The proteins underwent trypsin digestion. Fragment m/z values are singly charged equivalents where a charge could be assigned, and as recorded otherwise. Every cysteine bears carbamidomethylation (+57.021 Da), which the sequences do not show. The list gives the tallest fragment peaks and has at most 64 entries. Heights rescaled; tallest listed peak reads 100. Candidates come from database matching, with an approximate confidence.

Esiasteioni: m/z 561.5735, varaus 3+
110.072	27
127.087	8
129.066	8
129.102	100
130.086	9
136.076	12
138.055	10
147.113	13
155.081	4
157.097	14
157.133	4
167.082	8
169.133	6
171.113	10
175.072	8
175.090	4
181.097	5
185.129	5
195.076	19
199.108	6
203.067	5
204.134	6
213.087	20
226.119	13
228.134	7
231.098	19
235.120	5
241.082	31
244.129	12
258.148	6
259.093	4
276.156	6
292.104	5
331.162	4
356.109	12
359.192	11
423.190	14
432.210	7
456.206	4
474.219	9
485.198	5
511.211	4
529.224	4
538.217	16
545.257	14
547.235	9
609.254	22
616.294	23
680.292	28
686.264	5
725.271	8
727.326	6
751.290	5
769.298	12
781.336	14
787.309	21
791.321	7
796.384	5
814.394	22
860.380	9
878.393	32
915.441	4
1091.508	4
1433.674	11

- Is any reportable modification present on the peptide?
  Yes. Modification list: oxidation on M13.

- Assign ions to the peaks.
  y1-H2O 129.102
y1-NH3 130.086
y1 147.113
internal TAA-H2O 226.119
a2 231.098
b2-H2O 241.082
internal TAA 244.129
y2-H2O 258.148
b2 259.093
y2 276.156
internal SDK 331.162
b3-H2O 356.109
y3-CH4SO 359.192
y3 423.190
internal SDKT 432.210
internal PTAAD 456.206
y4-CH4SO 474.219
b10-NH3++ 529.224
y4 538.217
y5-CH4SO 545.257
y5 609.254
y6-CH4SO 616.294
y6 680.292
b6-H2O 686.264
y7 781.336
b7-H2O 787.309
y8-CH4SO 814.394
y8-H2O 860.380
y8 878.393
y9-CH4SO 915.441

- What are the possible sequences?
  EEDSDKTPTAADM[+15.9949]EK [near certain, 99%]

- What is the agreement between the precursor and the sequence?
  Using the theoretical m/z of 561.5736, one obtains an error of -0.1 ppm.

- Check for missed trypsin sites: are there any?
  Count: 1. Location: after K6.

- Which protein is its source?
  EH domain-binding protein 1 isoform X1 (LOC118276677, A0A9R0DYL5, Spodoptera frugiperda), residues 350 to 364 (shared; other genes: 1).

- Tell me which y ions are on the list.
  y1, y2, y3, y4, y5, y6, y7 and y8.